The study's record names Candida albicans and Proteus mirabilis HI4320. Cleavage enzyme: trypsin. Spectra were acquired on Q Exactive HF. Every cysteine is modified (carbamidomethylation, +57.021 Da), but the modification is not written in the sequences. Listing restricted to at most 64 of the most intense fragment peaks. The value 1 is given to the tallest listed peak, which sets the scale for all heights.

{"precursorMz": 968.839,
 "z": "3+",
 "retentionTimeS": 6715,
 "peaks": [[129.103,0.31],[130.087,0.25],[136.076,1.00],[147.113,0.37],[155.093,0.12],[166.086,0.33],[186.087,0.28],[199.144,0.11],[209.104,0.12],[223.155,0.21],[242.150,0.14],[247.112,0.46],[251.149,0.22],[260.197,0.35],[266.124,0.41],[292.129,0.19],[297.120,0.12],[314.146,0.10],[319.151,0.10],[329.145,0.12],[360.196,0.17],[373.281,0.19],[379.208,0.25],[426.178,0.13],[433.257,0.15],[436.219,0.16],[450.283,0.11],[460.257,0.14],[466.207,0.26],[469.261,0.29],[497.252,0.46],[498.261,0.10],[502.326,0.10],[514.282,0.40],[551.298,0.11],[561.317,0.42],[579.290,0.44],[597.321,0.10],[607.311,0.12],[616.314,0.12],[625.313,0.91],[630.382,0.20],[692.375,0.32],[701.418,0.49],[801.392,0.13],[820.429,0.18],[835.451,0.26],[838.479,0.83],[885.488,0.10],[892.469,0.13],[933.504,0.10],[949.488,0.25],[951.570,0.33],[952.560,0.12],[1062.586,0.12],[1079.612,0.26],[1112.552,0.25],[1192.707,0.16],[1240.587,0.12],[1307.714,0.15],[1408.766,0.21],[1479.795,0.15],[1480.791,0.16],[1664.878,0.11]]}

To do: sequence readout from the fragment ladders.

The precursor m/z of 968.839 at charge 3+ translates to a neutral mass of 2903.495 Da.

Start at 19.018 (water plus a proton) and follow the y series from the C-terminus:
y1 147.113: +128.095 = K
y2 260.197: +113.084 = L/I
y3 373.281: +113.084 = L/I
y4 502.326: +129.045 = E
y5 630.382: +128.056 = Q
y6 701.418: +71.036 = A
y7 838.479: +137.061 = H
y8 951.570: +113.091 = L/I
y9 1079.612: +128.042 = Q
y10 1192.707: +113.095 = L/I
y11 1307.714: +115.007 = D
y12 1408.766: +101.052 = T
y13 1479.795: +71.029 = A
y15 1664.878: +185.083 = a gap (could be A + N, or G + Q, in either order)
From the last y ion to the whole peptide (MH+): 1239.62 = an unresolved gap

b ions read from the N-terminal end; the starting point is a proton (1.007):
b2 247.112: +246.105 = a gap (could be M(+15.99) + V, in either order)
b3 360.196: +113.084 = L/I
b4 497.252: +137.056 = H
b5 625.313: +128.061 = Q
b7 835.451: +210.138 = a gap (could be L/I + P, in either order)
b8 892.469: +57.018 = G
b9 949.488: +57.019 = G
b10 1112.552: +163.064 = Y

The complement of y 1664.878 lies 128.08 from b 1112.552: Q

Partial sequence: (246.105 Da)LHQ(210.138 Da)GGYQ(185.083 Da)ATDLQLHAQELLK. Mass does not tell L from I, so L stands for either.

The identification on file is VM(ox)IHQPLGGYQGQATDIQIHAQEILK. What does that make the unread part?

VM(ox) weighs 246.104, for the gap of 246.105.
PL weighs 210.137, for the gap of 210.138.
GQ weighs 185.080, for the gap of 185.083.
The whole peptide comes to 2903.496 Da, against 2903.495 measured.

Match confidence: 0.99
What each peak is: 147.113 [y1], 260.197 [y2], 373.281 [y3], 502.326 [y4], 630.382 [y5], 701.418 [y6], 838.479 [y7], 951.570 [y8], 1079.612 [y9], 1192.707 [y10], 1307.714 [y11], 1408.766 [y12], 1479.795 [y13], 1664.878 [y15], 247.112 [b2], 360.196 [b3], 497.252 [b4], 625.313 [b5], 835.451 [b7], 892.469 [b8], 949.488 [b9], 1112.552 [b10], 129.103 [y1-H2O], 130.087 [y1-NH3], 1062.586 [y9-NH3], 433.257 [b4-CH4SO], 561.317 [b5-CH4SO], 607.311 [b5-H2O], 885.488 [b9-CH4SO], 469.261 [a4], 597.321 [a5], 186.087 [int(QG)], 209.104 [int(HA)], 223.155 [int(IH-CO)], 242.150 [int(IQ)], 251.149 [int(IH)], 266.124 [int(HQ)], 292.129 [int(YQ)], 314.146 [int(QGQ)], 329.145 [int(AQE)], 379.208 [int(IHQ)], 466.207 [int(HAQE)], 136.076 [Y immonium], 1480.791 [y13 M+1]